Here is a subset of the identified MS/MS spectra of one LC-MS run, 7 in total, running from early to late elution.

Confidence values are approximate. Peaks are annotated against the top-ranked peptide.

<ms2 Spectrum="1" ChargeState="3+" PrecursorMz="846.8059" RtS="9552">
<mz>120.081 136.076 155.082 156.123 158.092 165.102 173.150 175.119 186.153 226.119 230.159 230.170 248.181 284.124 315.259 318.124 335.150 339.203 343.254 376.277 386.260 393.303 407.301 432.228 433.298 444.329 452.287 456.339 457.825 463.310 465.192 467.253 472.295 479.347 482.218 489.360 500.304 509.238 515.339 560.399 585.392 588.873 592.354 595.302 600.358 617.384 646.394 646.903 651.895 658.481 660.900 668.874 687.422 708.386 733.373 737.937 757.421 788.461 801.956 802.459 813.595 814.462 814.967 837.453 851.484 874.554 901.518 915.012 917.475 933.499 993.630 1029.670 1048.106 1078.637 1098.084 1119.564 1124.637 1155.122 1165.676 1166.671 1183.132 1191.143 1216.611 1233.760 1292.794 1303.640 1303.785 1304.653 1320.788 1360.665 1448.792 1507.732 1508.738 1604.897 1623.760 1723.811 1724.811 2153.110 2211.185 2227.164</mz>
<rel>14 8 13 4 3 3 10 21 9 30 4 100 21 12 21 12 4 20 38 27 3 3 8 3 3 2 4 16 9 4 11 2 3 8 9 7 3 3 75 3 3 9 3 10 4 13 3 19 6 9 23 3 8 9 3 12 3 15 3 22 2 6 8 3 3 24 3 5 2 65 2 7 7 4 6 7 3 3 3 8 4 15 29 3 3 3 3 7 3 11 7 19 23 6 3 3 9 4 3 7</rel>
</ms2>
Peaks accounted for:
mz,ion
230.170,intact tag
515.339,b5²⁺
933.499,y7
343.254,b1
226.119,PQ internal
1216.611,y10
1508.738,y13 isotope
660.900,b8²⁺
802.459,b11²⁺
175.119,y1
315.259,a1
339.203,PQI internal
1507.732,y13
456.339,b2
120.081,immonium F
617.384,b7²⁺
155.082,PG internal
318.124,y2-NH3
737.937,b10²⁺
284.124,PGE internal
465.192,y3-NH3
1360.665,y12
595.302,y4
482.218,y3
457.825,b4²⁺
708.386,y5
1724.811,y15 isotope
588.873,b6²⁺
407.301,b3²⁺
687.422,IK[TMT6plex]TD internal
1029.670,b5
1119.564,y9
1304.653,y11 isotope
651.895,b8-H2O²⁺
915.012,b13²⁺
335.150,y2
452.287,PQII internal
1233.760,b7
1292.794,a8
158.092,y1-NH3
1320.788,b8
509.238,PGEPQ internal
1723.811,y15
1303.640,y11
813.595,b3
467.253,y7²⁺
What it could be:
1) [TMT6plex]-IIK[TMT6plex]TDFGSPGEPQIIFC[Carbamidomethyl]R selected as M+2 - 0.99
Backbone bonds with an ion: 16 of 17 | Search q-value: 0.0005 | Taxon: Homo sapiens | Stretches of unproven order: P12-Q13

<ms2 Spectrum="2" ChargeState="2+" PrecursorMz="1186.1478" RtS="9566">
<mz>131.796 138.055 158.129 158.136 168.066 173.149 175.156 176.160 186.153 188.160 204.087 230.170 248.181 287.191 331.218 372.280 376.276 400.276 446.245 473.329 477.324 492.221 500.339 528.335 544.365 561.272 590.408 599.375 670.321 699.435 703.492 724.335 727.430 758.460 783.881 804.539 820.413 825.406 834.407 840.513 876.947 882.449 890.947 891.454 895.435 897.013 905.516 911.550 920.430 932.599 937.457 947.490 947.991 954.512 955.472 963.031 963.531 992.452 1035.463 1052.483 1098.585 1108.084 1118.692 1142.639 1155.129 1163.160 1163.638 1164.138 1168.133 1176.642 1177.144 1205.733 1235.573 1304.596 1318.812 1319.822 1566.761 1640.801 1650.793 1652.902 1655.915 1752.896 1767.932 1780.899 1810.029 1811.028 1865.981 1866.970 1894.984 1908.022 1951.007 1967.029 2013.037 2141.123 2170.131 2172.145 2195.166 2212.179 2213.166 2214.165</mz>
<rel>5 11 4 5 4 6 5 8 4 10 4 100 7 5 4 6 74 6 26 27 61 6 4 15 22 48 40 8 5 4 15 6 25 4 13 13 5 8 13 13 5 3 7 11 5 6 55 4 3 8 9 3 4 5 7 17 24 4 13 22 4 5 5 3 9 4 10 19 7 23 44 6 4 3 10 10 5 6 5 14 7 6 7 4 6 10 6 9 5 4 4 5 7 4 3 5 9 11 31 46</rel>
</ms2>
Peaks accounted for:
mz,ion
230.170,intact tag
376.276,y1
477.324,y2
905.516,y14²⁺
561.272,b3
1177.144,precursor-NH3²⁺
590.408,y3
446.245,b2
963.531,y15²⁺ isotope
1176.642,precursor-H2O²⁺
1052.483,b7
963.031,y15²⁺
703.492,y4
1035.463,b7-NH3
804.539,y5
783.881,b12²⁺
834.407,b13²⁺
891.454,b14²⁺ isotope
1319.822,y10 isotope
1318.812,y10
1811.028,y14 isotope
937.457,b6
932.599,y6
825.406,b13-H2O²⁺
890.947,b14²⁺
1205.733,y9
1810.029,y14
1752.896,a14
492.221,DYGR internal
724.335,b4
954.512,y15-NH3²⁺
1566.761,b12
1118.692,y8
1650.793,b13-NH3
670.321,b10²⁺
947.991,b15²⁺ isotope
331.218,b1
1780.899,b14
1235.573,b9-NH3
1908.022,y15-NH3
947.490,b15²⁺
920.430,b6-NH3
What it could be:
1) [TMT6plex]-TDDYGRDLSSVQTLLTK[TMT6plex] selected as M+1 - 0.99
Backbone bonds with an ion: 15 of 16 | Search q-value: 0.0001 | Taxon: Homo sapiens | Stretches of unproven order: G5-R6

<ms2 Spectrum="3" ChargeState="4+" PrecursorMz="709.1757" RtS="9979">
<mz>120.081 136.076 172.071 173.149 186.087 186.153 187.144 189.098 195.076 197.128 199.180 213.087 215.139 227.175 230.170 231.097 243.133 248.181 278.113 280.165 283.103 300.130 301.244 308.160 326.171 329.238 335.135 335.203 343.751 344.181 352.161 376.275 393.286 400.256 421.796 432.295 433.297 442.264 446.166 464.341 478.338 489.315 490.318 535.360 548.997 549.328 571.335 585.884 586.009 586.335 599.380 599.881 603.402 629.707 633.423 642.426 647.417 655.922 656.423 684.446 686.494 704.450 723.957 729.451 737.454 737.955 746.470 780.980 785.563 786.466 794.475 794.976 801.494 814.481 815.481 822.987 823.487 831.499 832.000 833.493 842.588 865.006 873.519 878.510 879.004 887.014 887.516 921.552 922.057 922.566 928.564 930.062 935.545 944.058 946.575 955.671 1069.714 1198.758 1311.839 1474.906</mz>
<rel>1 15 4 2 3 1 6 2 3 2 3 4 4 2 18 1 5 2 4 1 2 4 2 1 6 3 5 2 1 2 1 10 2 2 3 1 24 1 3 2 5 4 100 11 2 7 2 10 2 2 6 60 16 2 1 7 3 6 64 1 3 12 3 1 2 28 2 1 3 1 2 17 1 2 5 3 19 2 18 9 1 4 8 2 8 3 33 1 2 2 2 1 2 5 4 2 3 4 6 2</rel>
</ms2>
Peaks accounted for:
mz,ion
490.318,y3
656.423,b8²⁺
599.881,b7²⁺
887.516,b12²⁺
737.955,b9²⁺
433.297,y2
823.487,b11²⁺
230.170,intact tag
794.976,b10²⁺
603.402,y4
136.076,immonium Y
704.450,y5
535.360,b6²⁺
376.275,y1
833.493,y6
879.004,b12-NH3²⁺
326.171,LET-H2O internal
187.144,TI-CO internal
1311.839,b8
243.133,EL internal
335.135,YNG internal
478.338,b5²⁺
944.058,b13²⁺
815.481,y6-H2O
213.087,ET-H2O internal
1198.758,b7
278.113,YN internal
300.130,NGQ internal
172.071,NG internal
215.139,TI internal
946.575,y7
199.180,IL-CO internal
186.087,GQ internal
686.494,b2
1069.714,b6
421.796,b4²⁺
329.238,b1
785.563,b3
647.417,b8-H2O²⁺
227.175,IL internal
878.510,b12-H2O²⁺
814.481,b11-H2O²⁺
1474.906,b9
935.545,b13-NH3²⁺
955.671,b5
344.181,LET internal
197.128,TI-H2O internal
393.286,b3²⁺
301.244,a1
928.564,y7-H2O
343.751,b2²⁺
786.466,b10-NH3²⁺
842.588,b4
231.097,ET internal
What it could be:
1) [TMT6plex]-VK[TMT6plex]VGLNELYNGQILETIGGK[TMT6plex] selected as M+1 - 0.99
Backbone bonds with an ion: 19 of 19 | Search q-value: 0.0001 | Taxon: Homo sapiens | Stretches of unproven order: none

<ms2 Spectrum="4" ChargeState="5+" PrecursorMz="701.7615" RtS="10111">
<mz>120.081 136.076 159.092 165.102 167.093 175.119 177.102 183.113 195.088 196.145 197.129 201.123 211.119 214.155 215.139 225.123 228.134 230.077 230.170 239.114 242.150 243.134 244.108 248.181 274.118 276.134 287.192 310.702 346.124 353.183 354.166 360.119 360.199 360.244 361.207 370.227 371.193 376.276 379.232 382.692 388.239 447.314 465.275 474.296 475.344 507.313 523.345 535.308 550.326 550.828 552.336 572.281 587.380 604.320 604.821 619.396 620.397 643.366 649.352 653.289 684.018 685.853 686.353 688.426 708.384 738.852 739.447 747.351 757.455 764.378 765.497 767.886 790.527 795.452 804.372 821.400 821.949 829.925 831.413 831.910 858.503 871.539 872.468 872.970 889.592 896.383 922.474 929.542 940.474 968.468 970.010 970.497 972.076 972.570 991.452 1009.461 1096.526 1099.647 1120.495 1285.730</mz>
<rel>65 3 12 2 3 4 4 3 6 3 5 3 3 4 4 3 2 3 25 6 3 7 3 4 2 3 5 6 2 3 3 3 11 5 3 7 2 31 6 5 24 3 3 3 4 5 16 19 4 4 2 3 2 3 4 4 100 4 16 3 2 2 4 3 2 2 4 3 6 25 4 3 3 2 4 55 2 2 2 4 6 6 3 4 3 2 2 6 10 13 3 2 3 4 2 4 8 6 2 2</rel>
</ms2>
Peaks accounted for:
mz,ion
620.397,y3
120.081,immonium F
821.400,b6
376.276,y1
764.378,b5
230.170,intact tag
388.239,b2
535.308,b3
523.345,y2
649.352,b4
968.468,b7
159.092,immonium W
940.474,a7
1096.526,b8
370.227,b2-H2O
243.134,IE internal
929.542,y6
858.503,y5
379.232,y4²⁺
310.702,y3²⁺
195.088,GH internal
757.455,y4
239.114,HT internal
1099.647,y8
507.313,a3
360.244,a2
287.192,b1
804.372,b6-NH3
643.366,y9²⁺
739.447,y4-H2O
215.139,IE-CO internal
550.828,y8²⁺ isotope
214.155,QI-CO internal
550.326,y8²⁺
872.970,y13²⁺ isotope
276.134,FQ internal
353.183,QIE-H2O internal
242.150,QI internal
244.108,WG internal
167.093,GH-CO internal
230.077,ND internal
225.123,IE-H2O internal
872.468,y13²⁺
747.351,b5-NH3
211.119,HT-CO internal
465.275,y6²⁺
1285.730,y9
228.134,VQ internal
821.949,y12²⁺
346.124,TDE internal
371.193,QIE internal
What it could be:
1) [TMT6plex]-GTFNDGFQIEVQGHTDELWGLATHPFK[TMT6plex] selected as M+2 - 0.95
Backbone bonds with an ion: 18 of 26 | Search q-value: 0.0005 | Taxon: Homo sapiens | Stretches of unproven order: I9-H14, D16-L18, G20-L21

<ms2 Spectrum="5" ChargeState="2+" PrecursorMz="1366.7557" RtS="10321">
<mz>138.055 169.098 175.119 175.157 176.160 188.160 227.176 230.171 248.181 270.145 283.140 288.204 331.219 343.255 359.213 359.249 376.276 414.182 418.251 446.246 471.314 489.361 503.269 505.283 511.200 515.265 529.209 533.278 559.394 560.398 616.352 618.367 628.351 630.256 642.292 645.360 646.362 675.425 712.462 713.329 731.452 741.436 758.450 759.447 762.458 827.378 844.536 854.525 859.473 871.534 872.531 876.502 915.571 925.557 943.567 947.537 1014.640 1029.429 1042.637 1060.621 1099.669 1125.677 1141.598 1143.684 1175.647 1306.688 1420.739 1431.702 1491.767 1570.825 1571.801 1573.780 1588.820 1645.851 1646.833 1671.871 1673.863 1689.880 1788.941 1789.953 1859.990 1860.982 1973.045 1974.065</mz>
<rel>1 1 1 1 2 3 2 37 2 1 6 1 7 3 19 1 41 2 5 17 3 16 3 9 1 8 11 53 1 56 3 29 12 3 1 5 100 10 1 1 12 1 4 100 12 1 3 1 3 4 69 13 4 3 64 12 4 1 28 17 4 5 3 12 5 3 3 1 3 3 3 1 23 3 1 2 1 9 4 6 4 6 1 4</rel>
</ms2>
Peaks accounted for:
mz,ion
759.447,b5
646.362,b4
872.531,b6
943.567,b7
560.398,y3
533.278,b3
376.276,y1
230.171,intact tag
618.367,a4
1042.637,b8
1588.820,y13
359.213,b1
1060.621,y8
446.246,b2
489.361,y2
876.502,y6
731.452,a5
628.351,b4-H2O
1143.684,b9
947.537,y7
762.458,y5
529.209,PANMD internal
675.425,y4
1689.880,y14
505.283,a3
515.265,b3-H2O
331.219,a1
1860.982,y16 isotope
283.140,PAN internal
1789.953,y15 isotope
1175.647,y9
1125.677,b9-H2O
418.251,a2
1859.990,y16
1014.640,a8
915.571,a7
1788.941,y15
1974.065,y17 isotope
1420.739,y11
844.536,a6
1571.801,y13-NH3
1306.688,y10
859.473,y6-NH3
925.557,b7-H2O
1570.825,y13-H2O
1491.767,y12
227.176,LI internal
414.182,PANM internal
1671.871,b14
854.525,b6-H2O
169.098,PA internal
1973.045,y17
270.145,TPA internal
359.249,y1-NH3
642.292,PANMDL internal
741.436,b5-H2O
What it could be:
1) [TMT6plex]-ESSLILAVTPANMDLANSDALK[TMT6plex] selected as M+1 - 0.99
Backbone bonds with an ion: 21 of 21 | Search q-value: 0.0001 | Taxon: Homo sapiens | Stretches of unproven order: none

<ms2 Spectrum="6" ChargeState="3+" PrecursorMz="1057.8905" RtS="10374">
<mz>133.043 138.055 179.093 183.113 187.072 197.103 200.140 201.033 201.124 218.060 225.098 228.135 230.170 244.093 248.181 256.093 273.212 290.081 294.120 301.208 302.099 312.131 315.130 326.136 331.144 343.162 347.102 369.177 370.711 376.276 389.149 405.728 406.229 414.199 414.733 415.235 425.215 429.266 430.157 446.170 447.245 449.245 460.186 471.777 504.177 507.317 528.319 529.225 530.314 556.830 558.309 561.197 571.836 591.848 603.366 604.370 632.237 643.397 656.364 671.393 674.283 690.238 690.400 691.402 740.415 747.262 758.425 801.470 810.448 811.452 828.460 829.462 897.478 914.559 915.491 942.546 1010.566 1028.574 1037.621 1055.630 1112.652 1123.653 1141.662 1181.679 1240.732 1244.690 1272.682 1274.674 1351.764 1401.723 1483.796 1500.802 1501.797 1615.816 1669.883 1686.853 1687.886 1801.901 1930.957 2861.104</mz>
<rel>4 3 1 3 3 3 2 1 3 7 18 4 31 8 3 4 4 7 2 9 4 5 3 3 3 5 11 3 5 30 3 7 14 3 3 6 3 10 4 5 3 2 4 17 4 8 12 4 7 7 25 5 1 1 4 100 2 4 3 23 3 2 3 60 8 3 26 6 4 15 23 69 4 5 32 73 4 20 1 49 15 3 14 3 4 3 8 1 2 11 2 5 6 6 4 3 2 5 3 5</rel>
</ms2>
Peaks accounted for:
mz,ion
604.370,y3
942.546,b7
829.462,b6
691.402,y4
1055.630,b8
915.491,y6
230.170,intact tag
376.276,y1
758.425,b5
558.309,b3
671.393,b4
828.460,y5
1028.574,y7
225.098,SH internal
1112.652,b9
811.452,b6-H2O
1141.662,y8
406.229,y5-H2O²⁺ isotope
1401.723,b11
347.102,GC[Carbamidomethyl]E internal
429.266,b2
301.208,b1
507.317,y2
1272.682,b10
740.415,b5-H2O
244.093,DQ internal
405.728,y5-H2O²⁺
290.081,C[Carbamidomethyl]E internal
218.060,GC[Carbamidomethyl] internal
530.314,a3
801.470,a6
415.235,y5²⁺ isotope
1501.797,b12 isotope
1615.816,b13
446.170,GC[Carbamidomethyl]EV internal
1801.901,b15
343.162,DQV internal
1500.802,b12
312.131,SHS internal
302.099,DAD internal
430.157,DADQ internal
643.397,a4
1010.566,y7-H2O
460.186,LGC[Carbamidomethyl]E internal
133.043,immonium C(cam)
810.448,y5-H2O
1669.883,y13
897.478,y6-H2O
273.212,a1
228.135,QV internal
504.177,C[Carbamidomethyl]EVD internal
1240.732,y9
183.113,LS-H2O internal
414.199,ADQV internal
187.072,DA internal
331.144,LGC[Carbamidomethyl] internal
1244.690,a10
425.215,LSHS internal
389.149,C[Carbamidomethyl]EV internal
197.103,SH-CO internal
315.130,ADQ internal
201.124,LS internal
1123.653,y8-H2O
1686.853,b14
414.733,y5²⁺
449.245,y6-H2O²⁺
294.120,SHS-H2O internal
1351.764,y10-NH3
200.140,QV-CO internal
1037.621,b8-H2O
What it could be:
1) [TMT6plex]-AQELSALLGC[Carbamidomethyl]EVDADQVILSHSPMK[TMT6plex] selected as M+2 - 0.98
Backbone bonds with an ion: 24 of 24 | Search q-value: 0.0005 | Taxon: Homo sapiens | Stretches of unproven order: none

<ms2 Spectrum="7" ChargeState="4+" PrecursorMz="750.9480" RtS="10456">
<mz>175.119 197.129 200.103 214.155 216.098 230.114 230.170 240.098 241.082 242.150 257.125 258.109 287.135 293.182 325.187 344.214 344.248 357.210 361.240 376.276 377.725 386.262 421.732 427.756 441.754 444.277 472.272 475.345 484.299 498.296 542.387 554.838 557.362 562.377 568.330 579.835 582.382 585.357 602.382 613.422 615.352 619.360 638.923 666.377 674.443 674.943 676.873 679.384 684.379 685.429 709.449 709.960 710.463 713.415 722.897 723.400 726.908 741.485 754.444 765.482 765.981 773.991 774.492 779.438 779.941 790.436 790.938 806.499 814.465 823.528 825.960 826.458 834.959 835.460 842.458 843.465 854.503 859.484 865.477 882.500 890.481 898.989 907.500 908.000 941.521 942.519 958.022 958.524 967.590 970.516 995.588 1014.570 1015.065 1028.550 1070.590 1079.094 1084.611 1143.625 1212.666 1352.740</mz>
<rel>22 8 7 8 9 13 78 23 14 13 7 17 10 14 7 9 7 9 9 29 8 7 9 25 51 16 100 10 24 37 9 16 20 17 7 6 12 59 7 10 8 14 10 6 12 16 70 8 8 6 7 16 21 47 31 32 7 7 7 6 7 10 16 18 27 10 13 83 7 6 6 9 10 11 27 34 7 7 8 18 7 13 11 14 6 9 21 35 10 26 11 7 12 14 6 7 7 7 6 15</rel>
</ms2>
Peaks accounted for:
mz,ion
806.499,y5
230.170,intact tag
676.873,b10²⁺
441.754,b6²⁺
498.296,b7²⁺
376.276,y1
710.463,y9²⁺ isotope
882.500,b6
562.377,y3
709.960,y9²⁺
774.492,y10²⁺ isotope
674.943,y8²⁺ isotope
554.838,b8²⁺
1352.740,b10
619.360,b9²⁺
790.938,b12²⁺ isotope
674.443,y8²⁺
582.382,y6²⁺
995.588,b7
638.923,y7²⁺
790.436,b12²⁺
773.991,y10²⁺
475.345,y2
613.422,AALK[TMT6plex] internal
967.590,a7
826.458,b13²⁺ isotope
542.387,ALK[TMT6plex] internal
865.477,b6-NH3
377.725,b5²⁺
765.981,y10-NH3²⁺ isotope
709.449,y4
754.444,b5
854.503,a6
823.528,y11²⁺
825.960,b13²⁺
666.377,b4-NH3
765.482,y10-NH3²⁺
What it could be:
1) [TMT6plex]-RPEAAQLLEDVQAALK[TMT6plex]PFSVK[TMT6plex] selected as M+3 - 0.99
Backbone bonds with an ion: 16 of 20 | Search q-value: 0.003 | Taxon: Homo sapiens | Stretches of unproven order: R1-A5

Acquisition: Source organism: Homo sapiens. Experimental condition: material: lung tissue; clinical group: never-smoker lung adenocarcinoma without EGFR or ALK alteration; extract: tryptic peptides, high-pH reversed-phase fraction, global proteome; fraction: 21. Proteins were proteolysed with trypsin. Measured on Q Exactive (HCD).